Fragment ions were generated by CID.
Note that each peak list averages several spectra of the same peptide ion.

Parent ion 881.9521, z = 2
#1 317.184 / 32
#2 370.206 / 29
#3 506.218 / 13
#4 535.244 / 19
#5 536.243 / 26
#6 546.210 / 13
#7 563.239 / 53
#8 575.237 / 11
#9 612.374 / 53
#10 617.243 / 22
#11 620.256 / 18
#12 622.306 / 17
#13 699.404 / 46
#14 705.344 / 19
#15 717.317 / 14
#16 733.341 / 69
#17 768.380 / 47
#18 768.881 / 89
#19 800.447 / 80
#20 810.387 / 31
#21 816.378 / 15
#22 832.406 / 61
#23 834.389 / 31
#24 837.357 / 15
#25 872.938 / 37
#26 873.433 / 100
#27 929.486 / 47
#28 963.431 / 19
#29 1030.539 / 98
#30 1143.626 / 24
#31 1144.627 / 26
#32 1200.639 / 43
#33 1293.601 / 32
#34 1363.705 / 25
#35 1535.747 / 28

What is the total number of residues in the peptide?
The peptide is 17 residues long.

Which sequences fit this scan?
VQN[+0.9840]GYGLTETSPVVAAR - 0.99

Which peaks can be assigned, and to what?
535.244 (a5) | 546.210 (b5-NH3) | 563.239 (b5) | 612.374 (y6) | 620.256 (b6) | 699.404 (y7) | 705.344 (a7) | 733.341 (b7) | 768.380 (y15++) | 800.447 (y8) | 816.378 (b8-H2O) | 832.406 (y16++) | 834.389 (b8) | 872.938 (prec-H2O++) | 873.433 (prec-NH3++) | 929.486 (y9) | 963.431 (b9) | 1030.539 (y10) | 1143.626 (y11) | 1144.627 (y11 M+1) | 1200.639 (y12) | 1363.705 (y13) | 1535.747 (y15)

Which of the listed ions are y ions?
y6, y7, y8, y9, y10, y11, y12, y13, y15 and y16.

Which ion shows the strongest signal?
m/z 873.433 is due to prec-NH3++, that is, the whole peptide after loss of ammonia.